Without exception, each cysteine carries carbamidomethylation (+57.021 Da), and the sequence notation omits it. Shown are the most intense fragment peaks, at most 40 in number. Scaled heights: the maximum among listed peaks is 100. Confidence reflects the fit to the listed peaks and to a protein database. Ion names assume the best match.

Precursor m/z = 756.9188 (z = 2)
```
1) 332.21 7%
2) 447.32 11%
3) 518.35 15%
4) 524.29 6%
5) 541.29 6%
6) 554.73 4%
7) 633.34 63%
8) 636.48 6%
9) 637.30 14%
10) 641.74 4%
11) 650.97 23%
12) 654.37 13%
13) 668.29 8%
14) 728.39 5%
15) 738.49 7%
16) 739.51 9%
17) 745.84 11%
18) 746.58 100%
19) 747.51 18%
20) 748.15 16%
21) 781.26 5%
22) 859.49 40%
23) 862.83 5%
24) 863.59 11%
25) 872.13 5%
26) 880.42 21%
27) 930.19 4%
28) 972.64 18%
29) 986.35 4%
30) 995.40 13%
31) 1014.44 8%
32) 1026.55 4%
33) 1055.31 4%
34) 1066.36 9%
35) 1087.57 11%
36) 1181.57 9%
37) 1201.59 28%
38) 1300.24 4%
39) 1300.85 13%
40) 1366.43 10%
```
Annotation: 332.21 y3; 447.32 y4; 518.35 y5; 633.34 y6; 746.58 y7; 859.49 y8; 972.64 y9; 1087.57 y10; 1201.59 y11; 1300.85 y12; 650.97 y12^2+; 541.29 b5; 654.37 b6; 880.42 b8; 995.40 b9; 1181.57 b11; 728.39 y7-18; 524.29 b5-17; 636.48 b6-18; 637.30 b6-17; 863.59 b8-17; 739.51 a7; 748.15 precursor-18^2+; 747.51 y7 13C
Ranking: {"VLVNDLILDADGQK": 0.99}
Mods: none; Molecular formula: C66H113N17O23; Bond coverage: 10 of 13; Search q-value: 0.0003; Measured neutral mass: 1511.823 Da; Order not fixed by the main ion series: V1-L2, G12-K14

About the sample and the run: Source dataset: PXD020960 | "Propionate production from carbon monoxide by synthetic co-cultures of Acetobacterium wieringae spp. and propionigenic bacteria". The study's record names Acetobacterium wieringae and Anaerotignum neopropionicum DSM 3847. The sample: strain: Acetobacterium wieringae strain JM + Anaerotignum neopropionicum DSM 3847; material: cell pellet; treatment: carbon monoxide with 20 mM acetate; medium: basal medium with 1 mM formate, 0.1 g/L yeast extract, 20 mM acetate, CO/N2/CO2 (50:30:20) headspace; time: day 4; extract: SDS lysate, in-gel trypsin digest; fraction: gel slice 1. Digestion enzyme: trypsin. The mass spectrometer used was LTQ Orbitrap, with CID as the fragmentation method. Fragment tolerance: 0.5 m/z.